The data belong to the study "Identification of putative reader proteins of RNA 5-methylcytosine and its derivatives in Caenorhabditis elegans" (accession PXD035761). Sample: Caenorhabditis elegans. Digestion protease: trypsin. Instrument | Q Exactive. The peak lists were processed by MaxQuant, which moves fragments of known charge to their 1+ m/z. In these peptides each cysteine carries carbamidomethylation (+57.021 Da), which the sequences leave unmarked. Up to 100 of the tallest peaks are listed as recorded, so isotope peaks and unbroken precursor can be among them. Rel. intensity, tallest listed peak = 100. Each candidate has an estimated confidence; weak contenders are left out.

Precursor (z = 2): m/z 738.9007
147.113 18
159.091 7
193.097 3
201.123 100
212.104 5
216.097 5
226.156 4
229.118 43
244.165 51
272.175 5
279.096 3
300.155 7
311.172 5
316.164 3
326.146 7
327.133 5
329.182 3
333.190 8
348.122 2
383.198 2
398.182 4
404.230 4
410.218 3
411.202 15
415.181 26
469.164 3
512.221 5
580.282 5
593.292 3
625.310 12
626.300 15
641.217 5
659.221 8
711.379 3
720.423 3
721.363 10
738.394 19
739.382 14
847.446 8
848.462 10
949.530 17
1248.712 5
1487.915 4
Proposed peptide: DIADITQSIYIPK - secure
Molecular formula: C67H109N15O22; Calculated mass: 1475.7872 Da; Error: -0.2 ppm; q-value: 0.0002; Protein match: V-type proton ATPase catalytic subunit A (vha-13, Q9XW92); Protein's organism: Caenorhabditis elegans; Neutral mass: 1475.787 Da
Assigned peaks:
* 201.123 = a2+
* 244.165 = y2+
* 229.118 = b2+
* 415.181 = b4+
* 147.113 = y1+
* 949.530 = y8+
* 300.155 = b3+
* 216.097 = int(QS)
* 311.172 = int(QSI-H2O)
* 226.156 = y2-H2O+
* 720.423 = y6+
* 329.182 = int(QSI)